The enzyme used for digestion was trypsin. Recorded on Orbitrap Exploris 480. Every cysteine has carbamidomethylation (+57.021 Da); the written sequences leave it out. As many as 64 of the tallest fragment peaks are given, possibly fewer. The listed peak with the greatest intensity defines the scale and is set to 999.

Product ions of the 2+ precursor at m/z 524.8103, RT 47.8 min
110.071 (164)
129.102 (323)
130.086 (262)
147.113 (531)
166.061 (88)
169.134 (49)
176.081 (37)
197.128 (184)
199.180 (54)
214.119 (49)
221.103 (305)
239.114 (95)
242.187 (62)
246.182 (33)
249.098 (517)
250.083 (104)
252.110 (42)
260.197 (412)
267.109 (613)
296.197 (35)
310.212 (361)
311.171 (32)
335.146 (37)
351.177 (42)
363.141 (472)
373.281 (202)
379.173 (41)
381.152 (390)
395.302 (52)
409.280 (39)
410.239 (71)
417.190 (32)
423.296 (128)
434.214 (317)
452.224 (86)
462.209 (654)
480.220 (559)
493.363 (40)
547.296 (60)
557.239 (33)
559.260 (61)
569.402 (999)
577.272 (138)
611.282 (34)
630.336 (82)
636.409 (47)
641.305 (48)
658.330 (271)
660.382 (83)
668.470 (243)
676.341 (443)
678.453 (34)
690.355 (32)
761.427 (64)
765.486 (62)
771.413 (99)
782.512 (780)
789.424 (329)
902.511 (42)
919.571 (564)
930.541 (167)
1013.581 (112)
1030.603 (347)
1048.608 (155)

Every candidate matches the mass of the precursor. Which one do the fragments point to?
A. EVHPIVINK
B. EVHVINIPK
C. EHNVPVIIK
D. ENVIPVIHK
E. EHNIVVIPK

Pick C, EHNVPVIIK.

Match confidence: 99%
Assigned peaks: 110.07 is Imm-H, 129.10 is y1-H2O, 130.09 is y1-NH3, 147.11 is y1, 169.13 is int(VP-CO), 197.13 is int(VP), 214.12 is int(NV), 239.11 is a2, 242.19 is y2-H2O, 249.10 is b2-H2O, 252.11 is int(HN), 260.20 is y2, 267.11 is b2, 296.20 is int(VPV), 310.21 is int(PVI), 311.17 is int(NVP), 351.18 is int(HNV), 363.14 is b3-H2O, 373.28 is y3, 381.15 is b3, 409.28 is int(VPVI), 410.24 is int(NVPV), 423.30 is int(PVII), 452.22 is a4, 462.21 is b4-H2O, 480.22 is b4, 559.26 is b5-H2O, 569.40 is y5, 577.27 is b5, 658.33 is b6-H2O, 668.47 is y6, 676.34 is b6, 761.43 is a7, 765.49 is y7-NH3, 771.41 is b7-H2O, 782.51 is y7, 789.42 is b7, 902.51 is b8, 919.57 is y8, 1048.61 is precursor